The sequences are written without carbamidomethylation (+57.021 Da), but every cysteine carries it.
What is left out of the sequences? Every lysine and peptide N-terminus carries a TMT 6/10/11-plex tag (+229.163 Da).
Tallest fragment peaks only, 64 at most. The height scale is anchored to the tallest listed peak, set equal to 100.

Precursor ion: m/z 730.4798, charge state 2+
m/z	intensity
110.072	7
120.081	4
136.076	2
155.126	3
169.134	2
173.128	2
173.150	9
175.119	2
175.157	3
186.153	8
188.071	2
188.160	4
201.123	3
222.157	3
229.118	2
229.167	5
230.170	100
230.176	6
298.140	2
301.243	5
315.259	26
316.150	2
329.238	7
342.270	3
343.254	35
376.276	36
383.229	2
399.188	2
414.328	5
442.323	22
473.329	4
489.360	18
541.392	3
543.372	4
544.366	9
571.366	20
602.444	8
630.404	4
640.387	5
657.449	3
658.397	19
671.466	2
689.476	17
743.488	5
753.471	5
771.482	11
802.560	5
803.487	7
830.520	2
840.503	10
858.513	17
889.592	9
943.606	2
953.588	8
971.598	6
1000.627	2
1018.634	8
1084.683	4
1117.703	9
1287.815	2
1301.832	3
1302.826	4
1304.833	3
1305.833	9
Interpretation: IVESLSLLK [99%]
PTMs: only the fixed ones
Calculated mass: 1458.9427 Da
Precursor error: +1.6 ppm
Bond coverage: 8 of 8
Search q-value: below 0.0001
From protein: Dynamin-like GTPase OPA1, mitochondrial (OPA1, O60313)
Position in protein: 172-180
Neutral mass: 1458.945 Da
Fragment assignments:
| m/z | ion |
|---|---|
| 376.276 | y1 |
| 489.360 | y2 |
| 602.444 | y3 |
| 689.476 | y4 |
| 802.560 | y5 |
| 889.592 | y6 |
| 1018.634 | y7 |
| 1117.703 | y8 |
| 343.254 | b1 |
| 442.323 | b2 |
| 571.366 | b3 |
| 658.397 | b4 |
| 771.482 | b5 |
| 858.513 | b6 |
| 971.598 | b7 |
| 1084.683 | b8 |
| 671.466 | y4-H2O |
| 1000.627 | y7-H2O |
| 640.387 | b4-H2O |
| 753.471 | b5-H2O |
| 840.503 | b6-H2O |
| 953.588 | b7-H2O |
| 315.259 | a1 |
| 414.328 | a2 |
| 543.372 | a3 |
| 630.404 | a4 |
| 743.488 | a5 |
| 830.520 | a6 |
| 943.606 | a7 |
| 173.128 | int SL-CO |
| 201.123 | int SL |
| 229.118 | int VE |
| 298.140 | int VES-H2O |
| 316.150 | int VES |
| 230.170 | tag ion |

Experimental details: Sample: Homo sapiens. The sample: run type: fraction series; material: cells; fraction: 7. Protease used: trypsin. Acquired on Q Exactive HF with HCD.